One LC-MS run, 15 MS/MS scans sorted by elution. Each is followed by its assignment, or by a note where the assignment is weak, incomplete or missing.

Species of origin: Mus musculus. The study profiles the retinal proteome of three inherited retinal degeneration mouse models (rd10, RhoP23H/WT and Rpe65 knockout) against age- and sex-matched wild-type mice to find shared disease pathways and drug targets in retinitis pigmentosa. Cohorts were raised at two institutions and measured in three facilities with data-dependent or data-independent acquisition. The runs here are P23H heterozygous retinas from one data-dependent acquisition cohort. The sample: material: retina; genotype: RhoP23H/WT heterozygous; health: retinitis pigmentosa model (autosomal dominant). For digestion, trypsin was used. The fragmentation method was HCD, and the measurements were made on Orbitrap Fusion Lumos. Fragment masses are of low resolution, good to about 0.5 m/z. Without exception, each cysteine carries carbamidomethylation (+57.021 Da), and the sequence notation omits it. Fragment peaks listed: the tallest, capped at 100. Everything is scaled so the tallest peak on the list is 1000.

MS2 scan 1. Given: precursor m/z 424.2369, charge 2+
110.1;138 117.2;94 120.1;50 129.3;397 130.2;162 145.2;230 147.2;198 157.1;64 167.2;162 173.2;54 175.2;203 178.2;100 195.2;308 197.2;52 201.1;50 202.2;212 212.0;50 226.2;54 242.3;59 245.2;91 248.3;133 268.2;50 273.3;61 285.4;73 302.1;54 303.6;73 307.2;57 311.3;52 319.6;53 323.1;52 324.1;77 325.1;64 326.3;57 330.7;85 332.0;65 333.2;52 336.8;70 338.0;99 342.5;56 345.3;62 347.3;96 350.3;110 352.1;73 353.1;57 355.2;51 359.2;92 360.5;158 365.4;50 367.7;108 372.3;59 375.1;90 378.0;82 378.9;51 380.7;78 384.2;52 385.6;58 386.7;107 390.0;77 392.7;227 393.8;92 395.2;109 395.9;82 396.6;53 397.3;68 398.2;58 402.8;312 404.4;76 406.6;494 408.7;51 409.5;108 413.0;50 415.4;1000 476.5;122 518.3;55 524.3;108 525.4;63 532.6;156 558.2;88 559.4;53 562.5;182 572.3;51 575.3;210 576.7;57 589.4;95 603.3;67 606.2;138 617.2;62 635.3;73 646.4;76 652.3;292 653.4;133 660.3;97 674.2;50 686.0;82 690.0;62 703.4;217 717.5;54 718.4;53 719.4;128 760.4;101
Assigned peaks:
147.2  y1 +K
248.3  y2 +T
347.3  y3 +V
575.3  y5 +GK(carb)
703.4  y7 +GA
760.4  y8 +G
145.2  b2 +SG
202.2  b3 +G
273.3  b4 +A
129.3  y1-H2O
117.2  a2
415.4  p-H2O²⁺
Likeliest peptide: SGGAGK(carb)VTK (confidence 0.85)
Precursor error: +3.9 ppm
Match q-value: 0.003
Protein match: Elongation factor 1-alpha 2 (Eef1a2, P62631)
Precursor neutral mass: 846.459 Da

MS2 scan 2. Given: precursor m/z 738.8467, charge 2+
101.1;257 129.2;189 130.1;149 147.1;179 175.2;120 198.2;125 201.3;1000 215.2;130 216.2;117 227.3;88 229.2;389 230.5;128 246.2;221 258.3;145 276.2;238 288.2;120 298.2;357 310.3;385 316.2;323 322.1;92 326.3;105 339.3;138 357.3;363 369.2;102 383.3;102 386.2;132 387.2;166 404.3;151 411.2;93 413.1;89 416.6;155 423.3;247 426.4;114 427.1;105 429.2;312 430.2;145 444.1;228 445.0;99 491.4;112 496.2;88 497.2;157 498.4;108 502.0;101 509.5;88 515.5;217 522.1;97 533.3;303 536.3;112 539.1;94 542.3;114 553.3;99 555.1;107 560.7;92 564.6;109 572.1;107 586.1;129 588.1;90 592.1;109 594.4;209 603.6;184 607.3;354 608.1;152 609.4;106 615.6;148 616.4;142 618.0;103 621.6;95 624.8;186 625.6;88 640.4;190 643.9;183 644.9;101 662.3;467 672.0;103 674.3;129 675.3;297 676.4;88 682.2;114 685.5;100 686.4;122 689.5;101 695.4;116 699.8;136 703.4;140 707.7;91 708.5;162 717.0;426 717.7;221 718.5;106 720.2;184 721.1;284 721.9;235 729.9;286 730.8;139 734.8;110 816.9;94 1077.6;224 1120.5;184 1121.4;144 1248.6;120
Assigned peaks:
147.1  y1 +K
276.2  y2 +E
404.3  y3 +Q
533.3  y4 +E
662.3  y5 +E
1120.5  y9
1248.6  y10 +Q
229.2  b2 +DL
357.3  b3 +Q
444.1  b4 +S
129.2  y1-H2O
386.2  y3-H2O
339.3  b3-H2O
427.1  b4-NH3
497.2  b5-H2O
201.3  a2
729.9  p-H2O²⁺
1121.4  y9 iso1
Likeliest peptide: DLQSAEK(carb)EEQEK (confidence 0.90)
Precursor error: +3.3 ppm
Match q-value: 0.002
Protein match: Synaptotagmin-1 (Syt1, P46096)
Precursor neutral mass: 1475.679 Da

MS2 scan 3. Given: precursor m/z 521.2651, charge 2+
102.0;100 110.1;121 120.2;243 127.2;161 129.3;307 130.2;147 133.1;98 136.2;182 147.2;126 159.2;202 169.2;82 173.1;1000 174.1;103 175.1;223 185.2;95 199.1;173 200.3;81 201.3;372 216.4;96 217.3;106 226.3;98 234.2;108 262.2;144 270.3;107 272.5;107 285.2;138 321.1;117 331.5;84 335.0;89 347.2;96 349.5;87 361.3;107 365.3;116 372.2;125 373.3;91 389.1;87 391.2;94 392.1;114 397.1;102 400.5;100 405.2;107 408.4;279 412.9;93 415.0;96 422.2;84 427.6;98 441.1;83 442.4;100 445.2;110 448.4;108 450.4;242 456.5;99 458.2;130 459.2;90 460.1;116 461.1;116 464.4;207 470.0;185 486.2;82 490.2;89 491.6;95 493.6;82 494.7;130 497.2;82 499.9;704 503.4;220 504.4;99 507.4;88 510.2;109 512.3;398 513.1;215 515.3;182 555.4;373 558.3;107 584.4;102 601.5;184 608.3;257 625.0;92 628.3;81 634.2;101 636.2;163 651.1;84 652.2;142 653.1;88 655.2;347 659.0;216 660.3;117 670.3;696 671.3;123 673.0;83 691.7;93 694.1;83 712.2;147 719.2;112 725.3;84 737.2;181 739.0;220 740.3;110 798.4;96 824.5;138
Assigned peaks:
147.2  y1 +K
234.2  y2 +S
408.4  y4 +SS
555.4  y5 +F
670.3  y6 +D
201.3  b2 +SL
372.2  b3 +K(carb)
129.3  y1-H2O
173.1  a2
512.3  p-H2O²⁺
120.2  F immonium
671.3  y6 iso1
Likeliest peptide: SLK(carb)DFSSSK (confidence 0.90)
Precursor error: +1.7 ppm
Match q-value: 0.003
Protein match: Syntaxin-binding protein 1 (Stxbp1, O08599)
Precursor neutral mass: 1040.516 Da

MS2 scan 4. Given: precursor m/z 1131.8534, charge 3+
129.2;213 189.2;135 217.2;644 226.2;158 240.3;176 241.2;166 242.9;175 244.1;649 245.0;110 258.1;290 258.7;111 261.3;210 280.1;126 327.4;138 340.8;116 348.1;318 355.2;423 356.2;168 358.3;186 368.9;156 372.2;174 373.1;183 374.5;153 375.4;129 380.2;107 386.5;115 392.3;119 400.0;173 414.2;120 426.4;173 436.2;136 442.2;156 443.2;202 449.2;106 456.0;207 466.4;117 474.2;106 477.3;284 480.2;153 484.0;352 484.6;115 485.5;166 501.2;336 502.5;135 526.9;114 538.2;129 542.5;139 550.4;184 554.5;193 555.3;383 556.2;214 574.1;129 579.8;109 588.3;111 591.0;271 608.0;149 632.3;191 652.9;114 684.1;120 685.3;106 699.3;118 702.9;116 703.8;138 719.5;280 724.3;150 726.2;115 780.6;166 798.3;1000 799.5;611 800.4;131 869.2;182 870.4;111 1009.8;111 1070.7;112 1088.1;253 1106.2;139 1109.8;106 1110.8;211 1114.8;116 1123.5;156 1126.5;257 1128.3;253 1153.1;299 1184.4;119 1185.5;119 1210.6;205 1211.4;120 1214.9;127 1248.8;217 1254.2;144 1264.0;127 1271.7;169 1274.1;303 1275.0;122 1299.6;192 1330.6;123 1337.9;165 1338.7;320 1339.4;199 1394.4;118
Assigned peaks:
244.1  y2 +PK
373.1  y3 +E
1070.7  y10
1271.7  y13 +SGG
1153.1  y22²⁺
217.2  b2 +SE
348.1  b3 +M
477.3  b4 +E
129.2  y1-H2O
226.2  y2-H2O
355.2  y3-H2O
1330.6  b11-NH3
189.2  a2
Likeliest peptide: SEMENQEQIEESKEQESSSGGSLAPTVQ(deam)EPK (confidence 0.75); or SEMENQEQIEESKEQESSSGGSLAPTVQEPK selected as M+1 (confidence 0.15)
Protein match: Protein disulfide-isomerase TMX3 (Tmx3, Q8BXZ1)
Precursor neutral mass: 3392.538 Da

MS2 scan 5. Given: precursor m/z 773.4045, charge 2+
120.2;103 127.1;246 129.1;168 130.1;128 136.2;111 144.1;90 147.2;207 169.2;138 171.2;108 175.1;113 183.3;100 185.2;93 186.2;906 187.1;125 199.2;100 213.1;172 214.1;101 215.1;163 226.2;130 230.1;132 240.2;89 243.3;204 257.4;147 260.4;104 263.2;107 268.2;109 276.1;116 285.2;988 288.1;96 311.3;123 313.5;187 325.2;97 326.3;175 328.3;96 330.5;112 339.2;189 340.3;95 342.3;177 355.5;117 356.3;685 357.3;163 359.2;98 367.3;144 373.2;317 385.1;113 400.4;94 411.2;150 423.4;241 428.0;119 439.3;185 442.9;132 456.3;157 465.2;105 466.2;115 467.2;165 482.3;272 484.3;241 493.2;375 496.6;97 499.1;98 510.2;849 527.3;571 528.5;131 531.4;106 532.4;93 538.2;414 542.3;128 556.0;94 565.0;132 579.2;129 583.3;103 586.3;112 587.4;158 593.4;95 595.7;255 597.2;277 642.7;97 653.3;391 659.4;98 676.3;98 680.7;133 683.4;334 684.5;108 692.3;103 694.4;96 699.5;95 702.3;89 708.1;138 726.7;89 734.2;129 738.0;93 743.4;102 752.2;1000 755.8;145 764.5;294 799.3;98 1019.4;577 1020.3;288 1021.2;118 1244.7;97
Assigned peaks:
147.2  y1 +K
276.1  y2 +E
423.4  y3 +F
538.2  y4 +D
653.3  y5 +D
752.2  y6 +V
1019.4  y9 +PGL
738.0  y13²⁺
186.2  b2 +AN
285.2  b3 +V
356.3  b4 +A
527.3  b5 +K(carb)
129.1  y1-H2O
169.2  b2-NH3
268.2  b3-NH3
339.2  b4-NH3
328.3  a4
510.2  y9²⁺ or b5-NH3
764.5  p-H2O²⁺
120.2  F immonium
357.3  b4 iso1
528.5  b5 iso1
1020.3  y9 iso1
Likeliest peptide: ANVAK(carb)PGLVDDFEK (confidence 0.90)
Precursor error: +7.1 ppm
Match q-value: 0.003
Protein match: ATP synthase peripheral stalk subunit d, mitochondrial (Atp5pd, Q9DCX2)
Precursor neutral mass: 1544.794 Da

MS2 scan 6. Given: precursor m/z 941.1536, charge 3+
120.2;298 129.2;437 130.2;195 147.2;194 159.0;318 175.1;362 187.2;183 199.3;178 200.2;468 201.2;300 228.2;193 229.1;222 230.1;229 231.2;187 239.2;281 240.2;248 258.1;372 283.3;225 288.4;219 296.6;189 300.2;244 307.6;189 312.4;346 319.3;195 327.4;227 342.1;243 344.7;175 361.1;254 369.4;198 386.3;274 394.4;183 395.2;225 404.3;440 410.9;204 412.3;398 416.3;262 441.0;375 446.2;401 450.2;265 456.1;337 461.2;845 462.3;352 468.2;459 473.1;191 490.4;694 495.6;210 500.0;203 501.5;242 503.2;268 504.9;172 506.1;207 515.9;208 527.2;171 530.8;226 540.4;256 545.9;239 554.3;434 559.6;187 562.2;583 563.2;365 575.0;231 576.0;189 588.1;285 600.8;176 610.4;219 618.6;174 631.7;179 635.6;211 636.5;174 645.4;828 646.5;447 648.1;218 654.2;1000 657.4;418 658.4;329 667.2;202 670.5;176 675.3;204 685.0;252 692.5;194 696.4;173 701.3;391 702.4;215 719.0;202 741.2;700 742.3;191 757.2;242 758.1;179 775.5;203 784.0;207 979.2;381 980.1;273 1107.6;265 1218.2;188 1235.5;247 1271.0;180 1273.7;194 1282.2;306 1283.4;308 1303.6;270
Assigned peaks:
175.1  y1 +R
441.0  y3 +EH
540.4  y4 +V
979.2  y8
490.4  y8²⁺
1107.6  y9 +Q
554.3  y9²⁺
1235.5  y10 +Q
1218.2  y21²⁺
129.2  b2²⁺ +QK
300.2  b5²⁺ +EVN
530.8  b9²⁺
701.3  b12²⁺ +IDL
229.1  a2
980.1  y8 iso1
Likeliest peptide: QKEVNENFAIDLIAQQPVNEVEHR selected as M+1 (confidence 0.85)
Protein match: NADH dehydrogenase [ubiquinone] iron-sulfur protein 6, mitochondrial (Ndufs6, P52503)
Precursor neutral mass: 2820.439 Da (M+1 peak)

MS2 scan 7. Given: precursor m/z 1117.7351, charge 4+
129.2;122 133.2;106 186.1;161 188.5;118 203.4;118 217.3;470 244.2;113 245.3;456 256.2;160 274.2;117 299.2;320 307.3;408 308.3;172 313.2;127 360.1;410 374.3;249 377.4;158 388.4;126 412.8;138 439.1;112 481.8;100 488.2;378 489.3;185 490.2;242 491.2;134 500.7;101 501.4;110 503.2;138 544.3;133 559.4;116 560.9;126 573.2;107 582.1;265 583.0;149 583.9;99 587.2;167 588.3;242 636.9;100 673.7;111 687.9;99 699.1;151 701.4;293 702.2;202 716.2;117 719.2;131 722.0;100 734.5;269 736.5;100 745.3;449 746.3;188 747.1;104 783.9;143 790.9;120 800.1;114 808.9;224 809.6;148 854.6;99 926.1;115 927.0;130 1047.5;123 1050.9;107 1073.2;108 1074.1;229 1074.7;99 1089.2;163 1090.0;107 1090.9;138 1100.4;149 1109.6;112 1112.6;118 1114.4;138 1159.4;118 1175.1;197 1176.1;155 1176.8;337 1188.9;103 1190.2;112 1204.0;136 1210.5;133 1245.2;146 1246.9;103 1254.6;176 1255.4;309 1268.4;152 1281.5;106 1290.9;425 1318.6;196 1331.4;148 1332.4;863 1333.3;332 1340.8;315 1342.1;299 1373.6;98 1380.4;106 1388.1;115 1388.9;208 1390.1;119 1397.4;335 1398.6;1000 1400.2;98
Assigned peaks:
307.3  y2 +CK
582.1  y4 +CD
745.3  y5 +Y
488.2  y7²⁺ +DD
1089.2  y8 +N
244.2  b3 +GVS
559.4  b6 +LSN(deam)
636.9  b11²⁺
701.4  b12²⁺ +E
808.9  b14²⁺ +SK
1204.0  b21²⁺
1340.8  b24²⁺ +TAT
1397.4  b25²⁺ +I
129.2  a2 or y1-H2O
1388.1  b36³⁺ or b25-H2O²⁺
746.3  y5 iso1
Likeliest peptide: GVSLSN(deam)HHFYEESKPFTCLDGTATIPFDQVNDDYCDCK (confidence 0.80)
Precursor neutral mass: 4466.911 Da

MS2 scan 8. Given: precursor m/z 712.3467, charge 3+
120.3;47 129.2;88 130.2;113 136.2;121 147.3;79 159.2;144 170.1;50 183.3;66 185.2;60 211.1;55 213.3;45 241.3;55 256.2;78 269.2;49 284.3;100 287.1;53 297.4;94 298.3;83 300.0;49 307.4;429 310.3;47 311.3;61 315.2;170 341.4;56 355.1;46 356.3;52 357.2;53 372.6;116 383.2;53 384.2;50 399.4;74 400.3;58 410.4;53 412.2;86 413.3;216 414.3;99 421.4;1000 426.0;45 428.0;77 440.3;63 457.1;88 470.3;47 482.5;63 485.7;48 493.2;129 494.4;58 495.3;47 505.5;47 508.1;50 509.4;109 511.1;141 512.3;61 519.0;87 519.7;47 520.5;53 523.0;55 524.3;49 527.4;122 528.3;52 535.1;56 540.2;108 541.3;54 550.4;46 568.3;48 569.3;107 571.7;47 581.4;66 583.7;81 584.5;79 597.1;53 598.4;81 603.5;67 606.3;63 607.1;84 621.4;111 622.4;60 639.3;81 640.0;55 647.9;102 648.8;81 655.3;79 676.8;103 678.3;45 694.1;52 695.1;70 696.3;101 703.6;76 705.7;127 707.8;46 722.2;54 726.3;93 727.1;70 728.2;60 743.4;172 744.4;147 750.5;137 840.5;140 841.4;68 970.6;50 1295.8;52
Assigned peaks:
147.3  y1 +K
307.4  y2 +C
493.2  y4 +AN(deam)
621.4  y5 +Q
750.5  y6 +E
970.6  y8 +GY
676.8  y11²⁺ +PWV
705.7  y12²⁺ +G
129.2  b2 +AG
315.2  b4 +SV
527.4  b6 +LV
726.3  b8 +QA
583.7  b12²⁺
130.2  y1-NH3
410.4  b5-H2O
509.4  b6-H2O
136.2  Y immonium
159.2  W immonium
494.4  y4 iso1
528.3  b6 iso1
622.4  y5 iso1
Likeliest peptide: AGSVLVQAGPWVGYEQAN(deam)CK (confidence 0.75); or AGSVLVQAGPWVGYEQ(deam)ANCK (confidence 0.15)
Protein match: Beta-crystallin B2 (Crybb2, P62696)
Precursor neutral mass: 2134.018 Da

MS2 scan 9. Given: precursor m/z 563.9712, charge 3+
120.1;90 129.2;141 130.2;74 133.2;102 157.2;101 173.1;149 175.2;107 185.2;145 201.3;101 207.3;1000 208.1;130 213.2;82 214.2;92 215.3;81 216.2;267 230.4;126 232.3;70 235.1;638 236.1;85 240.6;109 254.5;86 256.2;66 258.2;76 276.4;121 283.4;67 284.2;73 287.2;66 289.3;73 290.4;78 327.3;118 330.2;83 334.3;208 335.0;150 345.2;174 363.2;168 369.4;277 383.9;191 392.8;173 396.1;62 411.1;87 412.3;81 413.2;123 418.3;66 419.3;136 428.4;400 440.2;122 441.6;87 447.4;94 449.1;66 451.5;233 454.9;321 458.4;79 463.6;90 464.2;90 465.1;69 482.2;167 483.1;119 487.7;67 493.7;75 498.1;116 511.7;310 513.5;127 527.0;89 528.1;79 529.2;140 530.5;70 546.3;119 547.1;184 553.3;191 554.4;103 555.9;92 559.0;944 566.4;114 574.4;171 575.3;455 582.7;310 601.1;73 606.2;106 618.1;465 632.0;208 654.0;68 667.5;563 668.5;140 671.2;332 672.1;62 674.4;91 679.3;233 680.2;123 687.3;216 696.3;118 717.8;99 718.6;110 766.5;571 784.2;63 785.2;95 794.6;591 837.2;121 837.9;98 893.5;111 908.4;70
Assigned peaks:
175.2  y1 +R
482.2  y4 +YGS
667.5  y6 +QG
893.5  y8 +LL
447.4  y8²⁺
718.6  y14²⁺
363.2  b8²⁺
511.7  b11²⁺ +ALL
464.2  y4-H2O
129.2  a2
157.2  b2 or y1-H2O
668.5  y6 iso1
Likeliest peptide: GVPGDIVSALLQGYGSR selected as M+1 (confidence 0.55)
Precursor neutral mass: 1688.892 Da (M+1 peak)

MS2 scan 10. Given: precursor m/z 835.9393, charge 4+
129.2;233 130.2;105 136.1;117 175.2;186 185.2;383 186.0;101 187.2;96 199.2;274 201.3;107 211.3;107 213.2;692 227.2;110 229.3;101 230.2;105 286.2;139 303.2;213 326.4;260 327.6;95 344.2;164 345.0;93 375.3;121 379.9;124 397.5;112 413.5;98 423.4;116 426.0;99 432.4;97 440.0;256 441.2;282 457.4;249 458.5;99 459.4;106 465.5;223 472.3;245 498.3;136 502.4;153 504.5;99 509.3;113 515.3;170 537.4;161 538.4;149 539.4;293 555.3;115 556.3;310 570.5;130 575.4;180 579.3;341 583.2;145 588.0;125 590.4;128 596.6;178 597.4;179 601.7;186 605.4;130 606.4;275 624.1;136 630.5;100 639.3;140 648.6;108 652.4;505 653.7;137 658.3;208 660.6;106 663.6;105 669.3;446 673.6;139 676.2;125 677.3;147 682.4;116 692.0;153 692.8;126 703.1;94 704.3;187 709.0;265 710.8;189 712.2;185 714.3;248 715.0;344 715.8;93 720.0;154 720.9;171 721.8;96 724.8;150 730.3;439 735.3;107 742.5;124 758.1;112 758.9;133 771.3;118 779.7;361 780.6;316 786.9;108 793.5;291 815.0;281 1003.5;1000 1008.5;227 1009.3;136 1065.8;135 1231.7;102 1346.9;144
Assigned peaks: none
Likeliest peptide: no confident match
Precursor neutral mass: 3339.728 Da

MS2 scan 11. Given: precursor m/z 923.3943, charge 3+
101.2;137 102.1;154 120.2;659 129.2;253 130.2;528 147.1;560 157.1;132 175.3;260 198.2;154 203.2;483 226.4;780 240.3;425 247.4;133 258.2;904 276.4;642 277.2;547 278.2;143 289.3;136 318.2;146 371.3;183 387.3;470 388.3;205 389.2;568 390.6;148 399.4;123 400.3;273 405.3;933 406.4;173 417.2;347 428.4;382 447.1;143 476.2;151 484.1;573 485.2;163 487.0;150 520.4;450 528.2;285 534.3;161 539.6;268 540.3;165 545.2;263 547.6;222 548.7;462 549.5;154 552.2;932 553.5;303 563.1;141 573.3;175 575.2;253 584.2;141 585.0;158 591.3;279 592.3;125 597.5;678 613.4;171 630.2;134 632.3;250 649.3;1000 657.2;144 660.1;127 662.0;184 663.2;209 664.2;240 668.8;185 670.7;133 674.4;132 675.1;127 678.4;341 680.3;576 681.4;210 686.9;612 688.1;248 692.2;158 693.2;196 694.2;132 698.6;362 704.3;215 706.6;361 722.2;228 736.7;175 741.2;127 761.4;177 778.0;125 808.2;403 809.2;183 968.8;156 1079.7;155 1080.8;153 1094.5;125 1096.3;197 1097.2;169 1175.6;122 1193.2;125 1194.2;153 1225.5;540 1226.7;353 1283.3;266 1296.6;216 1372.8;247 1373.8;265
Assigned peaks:
147.1  y1 +K
276.4  y2 +E
405.3  y3 +E
552.2  y4 +F
680.3  y5 +Q
808.2  y6 +Q
1225.5  y9 +EQC
613.4  y9²⁺
686.9  y10²⁺ +F
736.7  y11²⁺ +V
1283.3  y20²⁺
428.4  b4
591.3  b5 +Y
722.2  b6 +M
1296.6  b11
649.3  b11²⁺
698.6  b12²⁺ +V
534.3  y4-H2O
573.3  b5-H2O
704.3  b6-H2O
203.2  b2 or y3²⁺
120.2  F immonium
406.4  y3 iso1
592.3  b5 iso1
681.4  y5 iso1
809.2  y6 iso1
1226.7  y9 iso1
Likeliest peptide: TTPQYMEGMEQVFEQCQQFEEK selected as M+1 (confidence 0.75); or TTPQYMEGMEQ(deam)VFEQCQQFEEK (confidence 0.10)
Protein match: Protein kinase C and casein kinase substrate in neurons protein 1 (Pacsin1, Q61644)
Precursor neutral mass: 2767.161 Da (M+1 peak)

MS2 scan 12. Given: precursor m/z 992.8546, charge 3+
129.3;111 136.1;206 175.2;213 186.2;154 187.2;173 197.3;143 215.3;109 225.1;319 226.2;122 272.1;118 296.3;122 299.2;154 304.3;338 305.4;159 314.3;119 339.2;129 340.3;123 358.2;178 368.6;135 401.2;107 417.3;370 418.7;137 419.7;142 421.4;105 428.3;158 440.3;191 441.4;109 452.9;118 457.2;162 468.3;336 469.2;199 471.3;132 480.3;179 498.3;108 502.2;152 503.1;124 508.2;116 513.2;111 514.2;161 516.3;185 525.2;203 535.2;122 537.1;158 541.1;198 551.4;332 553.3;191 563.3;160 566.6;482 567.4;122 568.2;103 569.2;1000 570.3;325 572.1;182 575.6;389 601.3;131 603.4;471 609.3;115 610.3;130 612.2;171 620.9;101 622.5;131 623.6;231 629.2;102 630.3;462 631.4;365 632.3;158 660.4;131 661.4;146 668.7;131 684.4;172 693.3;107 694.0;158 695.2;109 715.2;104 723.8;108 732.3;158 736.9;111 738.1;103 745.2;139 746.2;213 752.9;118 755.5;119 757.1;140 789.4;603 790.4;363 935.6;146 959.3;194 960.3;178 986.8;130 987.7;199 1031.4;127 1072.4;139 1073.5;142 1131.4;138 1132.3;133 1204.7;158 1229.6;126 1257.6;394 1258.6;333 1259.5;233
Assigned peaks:
175.2  y1 +R
304.3  y2 +E
417.3  y3 +L
516.3  y4 +V
603.4  y5 +S
732.3  y6 +E
789.4  y7 +G
1257.6  y12
225.1  b2 +SH
339.2  b3 +N
440.3  b4 +T
569.2  b5 +E
418.7  b8²⁺ +PGL
935.6  b9 +V
468.3  b9²⁺
575.6  b11²⁺ +LT
660.4  b13²⁺ +LG
752.9  b15²⁺ +QG
498.3  y4-H2O
986.8  p-H2O³⁺
570.3  b5 iso1
790.4  y7 iso1
1258.6  y12 iso1
Likeliest peptide: SHNTEPGLVLTLGQGDVGQLGLGESVLER selected as M+1 (confidence 0.85)
Protein match: Regulator of chromosome condensation (Rcc1, Q8VE37)
Precursor neutral mass: 2975.542 Da (M+1 peak)

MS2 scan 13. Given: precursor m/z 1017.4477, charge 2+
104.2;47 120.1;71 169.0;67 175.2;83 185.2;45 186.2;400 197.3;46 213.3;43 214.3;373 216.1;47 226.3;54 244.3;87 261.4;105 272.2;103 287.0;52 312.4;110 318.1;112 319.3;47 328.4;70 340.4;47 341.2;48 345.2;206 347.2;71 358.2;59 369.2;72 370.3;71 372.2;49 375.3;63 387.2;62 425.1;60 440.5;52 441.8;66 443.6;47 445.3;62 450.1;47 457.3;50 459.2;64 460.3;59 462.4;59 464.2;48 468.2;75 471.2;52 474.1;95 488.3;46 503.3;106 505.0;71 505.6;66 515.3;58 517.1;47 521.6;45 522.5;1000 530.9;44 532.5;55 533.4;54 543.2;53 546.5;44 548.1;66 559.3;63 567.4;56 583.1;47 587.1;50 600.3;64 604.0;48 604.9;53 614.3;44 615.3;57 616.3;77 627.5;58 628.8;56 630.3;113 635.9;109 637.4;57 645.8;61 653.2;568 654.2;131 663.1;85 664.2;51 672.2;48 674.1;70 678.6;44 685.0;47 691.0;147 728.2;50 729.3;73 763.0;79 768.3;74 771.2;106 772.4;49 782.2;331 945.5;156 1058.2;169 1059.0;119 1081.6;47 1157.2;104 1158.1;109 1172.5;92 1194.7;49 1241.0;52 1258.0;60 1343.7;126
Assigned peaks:
175.2  y1 +R
425.1  y3 +SY
522.5  y4 +P
653.2  y5 +M
782.2  y6 +E
945.5  y7 +Y
1058.2  y8 +L
1157.2  y9 +V
1343.7  y10 +W
214.3  b2 +NV
345.2  b3 +M
474.1  b4 +E
691.0  b6 +GC
674.1  b6-NH3
186.2  a2
503.3  a5
663.1  a6
654.2  y5 iso1
1059.0  y8 iso1
Likeliest peptide: NVMEGCWVLYEMPSYR (confidence 0.99)
Precursor error: -1.8 ppm
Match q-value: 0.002
Protein match: Gamma-crystallin B (Crygb, P04344)
Precursor neutral mass: 2032.881 Da

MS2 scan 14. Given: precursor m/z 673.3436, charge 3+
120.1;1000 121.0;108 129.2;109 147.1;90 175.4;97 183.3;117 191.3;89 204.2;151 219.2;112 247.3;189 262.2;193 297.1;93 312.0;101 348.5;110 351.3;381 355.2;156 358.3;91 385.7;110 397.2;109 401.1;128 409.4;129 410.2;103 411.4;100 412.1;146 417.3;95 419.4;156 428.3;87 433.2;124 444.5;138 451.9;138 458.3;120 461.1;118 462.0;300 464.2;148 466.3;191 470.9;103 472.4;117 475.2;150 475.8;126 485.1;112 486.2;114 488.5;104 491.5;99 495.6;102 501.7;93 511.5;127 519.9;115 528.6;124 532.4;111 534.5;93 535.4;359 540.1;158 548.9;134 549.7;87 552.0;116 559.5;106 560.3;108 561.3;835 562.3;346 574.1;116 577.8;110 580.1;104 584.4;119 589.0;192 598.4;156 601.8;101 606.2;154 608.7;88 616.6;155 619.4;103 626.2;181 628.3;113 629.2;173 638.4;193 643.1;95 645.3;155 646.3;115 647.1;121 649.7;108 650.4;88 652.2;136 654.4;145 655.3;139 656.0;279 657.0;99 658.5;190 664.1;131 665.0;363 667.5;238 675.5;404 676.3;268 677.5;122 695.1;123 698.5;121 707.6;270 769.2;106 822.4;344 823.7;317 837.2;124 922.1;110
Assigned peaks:
147.1  y1 +K
204.2  y2 +G
351.3  y3 +F
464.2  y4 +I
561.3  y5 +P
675.5  y6 +N
822.4  y7 +F
475.2  b9²⁺
548.9  b10²⁺ +F
598.4  b11²⁺ +V
120.1  F immonium
562.3  y5 iso1
Likeliest peptide: DKETGMSSLFVFNPIFGK selected as M+1 (confidence 0.80)
Precursor neutral mass: 2017.009 Da (M+1 peak)

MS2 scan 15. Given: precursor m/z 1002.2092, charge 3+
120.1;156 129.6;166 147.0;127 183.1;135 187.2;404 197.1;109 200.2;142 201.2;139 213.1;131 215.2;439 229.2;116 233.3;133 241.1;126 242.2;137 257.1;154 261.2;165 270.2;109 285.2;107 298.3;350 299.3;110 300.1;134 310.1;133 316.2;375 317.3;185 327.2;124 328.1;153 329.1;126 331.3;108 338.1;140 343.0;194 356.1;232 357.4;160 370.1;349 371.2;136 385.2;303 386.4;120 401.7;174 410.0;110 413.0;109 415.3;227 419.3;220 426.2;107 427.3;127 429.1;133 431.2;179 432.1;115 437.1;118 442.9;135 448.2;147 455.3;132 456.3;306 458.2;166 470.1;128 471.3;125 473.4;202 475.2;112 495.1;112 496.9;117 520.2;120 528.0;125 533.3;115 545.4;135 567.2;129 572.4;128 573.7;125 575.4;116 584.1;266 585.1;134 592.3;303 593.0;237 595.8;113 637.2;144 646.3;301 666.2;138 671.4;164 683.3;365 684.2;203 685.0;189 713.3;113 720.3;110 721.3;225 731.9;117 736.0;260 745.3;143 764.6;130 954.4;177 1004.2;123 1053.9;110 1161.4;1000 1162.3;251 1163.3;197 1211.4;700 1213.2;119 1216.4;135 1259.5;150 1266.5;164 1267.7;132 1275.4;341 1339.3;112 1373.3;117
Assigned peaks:
147.0  y1 +K
419.3  y4 +GNT
646.3  y6 +NL
745.3  y7 +V
736.0  y14²⁺
954.4  y18²⁺
1161.4  y22²⁺
1275.4  y24²⁺ +Q(deam)V
1339.3  y26²⁺ +GA
215.2  b2 +DV
328.1  b3 +L
385.2  b4 +G
456.3  b5 +A
197.1  b2-H2O
567.2  b6-H2O
187.2  a2
300.1  a3
120.1  F immonium
Likeliest peptide: DVLGAQ(deam)VSEVVPLPEHGVSVVFVNLGNTK (confidence 0.30); or DVLGAQVSEVVPLPEHGVSVVFVNLGNTK selected as M+1 (confidence 0.10)
Precursor neutral mass: 3003.606 Da